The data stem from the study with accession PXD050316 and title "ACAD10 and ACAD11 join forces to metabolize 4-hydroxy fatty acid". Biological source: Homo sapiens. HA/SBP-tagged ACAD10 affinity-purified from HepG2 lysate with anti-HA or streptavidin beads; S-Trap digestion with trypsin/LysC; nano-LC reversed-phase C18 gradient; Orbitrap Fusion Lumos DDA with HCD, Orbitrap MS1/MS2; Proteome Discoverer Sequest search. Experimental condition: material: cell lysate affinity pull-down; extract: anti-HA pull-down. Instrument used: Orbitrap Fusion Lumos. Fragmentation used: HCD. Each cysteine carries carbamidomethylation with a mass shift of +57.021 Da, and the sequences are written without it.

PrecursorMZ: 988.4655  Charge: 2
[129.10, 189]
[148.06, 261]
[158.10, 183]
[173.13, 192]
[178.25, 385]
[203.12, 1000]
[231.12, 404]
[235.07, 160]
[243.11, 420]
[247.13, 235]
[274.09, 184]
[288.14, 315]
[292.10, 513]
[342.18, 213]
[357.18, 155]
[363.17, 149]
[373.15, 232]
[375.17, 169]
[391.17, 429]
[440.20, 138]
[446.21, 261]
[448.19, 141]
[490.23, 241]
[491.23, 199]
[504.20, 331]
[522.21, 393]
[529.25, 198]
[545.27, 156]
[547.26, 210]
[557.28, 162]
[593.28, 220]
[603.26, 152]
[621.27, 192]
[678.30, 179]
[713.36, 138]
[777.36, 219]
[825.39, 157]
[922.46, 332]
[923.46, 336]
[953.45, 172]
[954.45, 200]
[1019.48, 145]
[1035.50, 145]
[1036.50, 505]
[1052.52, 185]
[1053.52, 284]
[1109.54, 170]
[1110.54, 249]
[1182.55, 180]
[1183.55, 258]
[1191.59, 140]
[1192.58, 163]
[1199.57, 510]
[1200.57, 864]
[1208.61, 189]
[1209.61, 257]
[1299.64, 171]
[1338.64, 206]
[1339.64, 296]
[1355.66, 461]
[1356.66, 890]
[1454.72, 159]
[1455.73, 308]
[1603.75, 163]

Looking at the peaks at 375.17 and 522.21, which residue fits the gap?
The spacing of 147.04 matches methionine (M) with oxidation, whose residue mass is 147.04.

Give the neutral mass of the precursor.
The calculation (m/z − 1.00728) × 2 returns 1974.916 Da.

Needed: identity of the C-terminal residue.
Glutamate (E)

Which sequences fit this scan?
{"MVGSM[Oxidation]VGVYNGKTFNQVE": "fairly high"}

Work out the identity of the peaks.
148.06 [y1] | 247.13 [y2] | 922.46 [y8] | 1036.50 [y9] | 1199.57 [y10] | 1355.66 [y12] | 1454.72 [y13] | 231.12 [b2] | 288.14 [b3] | 375.17 [b4] | 522.21 [b5] | 621.27 [b6] | 678.30 [b7] | 777.36 [b8] | 357.18 [y3-H2O] | 1019.48 [y9-NH3] | 1182.55 [y10-NH3] | 1338.64 [y12-NH3] | 504.20 [b5-H2O] | 557.28 [b6-CH4SO] | 603.26 [b6-H2O] | 713.36 [b8-CH4SO] | 203.12 [a2] | 593.28 [a6] | 274.09 [internal GSM[Oxidation]-H2O] | 292.10 [internal GSM[Oxidation]] | 342.18 [internal NQV] | 363.17 [internal TFN] | 391.17 [internal VGSM[Oxidation]] | 923.46 [y8 isotope] | 1183.55 [y10-NH3 isotope] | 1339.64 [y12-NH3 isotope]

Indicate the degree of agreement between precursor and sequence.
Referenced to the computed m/z of 988.4662, the error is -0.8 ppm.

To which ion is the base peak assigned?
m/z 203.12 represents a2, namely the first 2 residues (MV), charge 1+, minus CO.